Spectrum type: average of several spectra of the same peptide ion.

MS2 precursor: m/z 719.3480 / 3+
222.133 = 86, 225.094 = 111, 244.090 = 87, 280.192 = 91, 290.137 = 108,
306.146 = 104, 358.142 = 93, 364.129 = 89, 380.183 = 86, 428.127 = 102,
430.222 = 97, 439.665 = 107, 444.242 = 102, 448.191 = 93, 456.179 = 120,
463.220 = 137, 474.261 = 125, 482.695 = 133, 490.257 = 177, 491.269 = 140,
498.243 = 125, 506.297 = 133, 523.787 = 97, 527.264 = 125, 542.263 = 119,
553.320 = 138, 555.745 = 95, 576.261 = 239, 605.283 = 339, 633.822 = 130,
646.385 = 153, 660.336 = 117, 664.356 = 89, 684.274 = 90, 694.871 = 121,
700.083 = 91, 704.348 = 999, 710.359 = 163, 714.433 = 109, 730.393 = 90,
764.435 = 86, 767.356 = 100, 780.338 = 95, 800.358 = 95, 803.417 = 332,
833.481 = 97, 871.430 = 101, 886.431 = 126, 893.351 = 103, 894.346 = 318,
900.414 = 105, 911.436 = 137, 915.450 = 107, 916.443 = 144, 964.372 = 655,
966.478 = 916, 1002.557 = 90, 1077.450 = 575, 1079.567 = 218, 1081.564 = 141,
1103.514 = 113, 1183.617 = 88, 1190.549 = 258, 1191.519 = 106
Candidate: HYFNN[Deamidated]TDALIYVVDSLDR 0.55 or HYFN[Deamidated]NTDALIYVVDSLDR 0.45
Annotated peaks for the first candidate: {"y2": 290.137, "y4": 490.257, "y5": 605.283, "y6": 704.348, "y7": 803.417, "y8": 966.478, "y9": 1079.567, "b3": 448.191, "b8": 964.372, "b8²⁺": 482.695, "b9": 1077.450, "b10": 1190.549, "b13-H2O²⁺": 767.356}

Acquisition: The biological material was derived from Zea mays. Fragmentation = CID.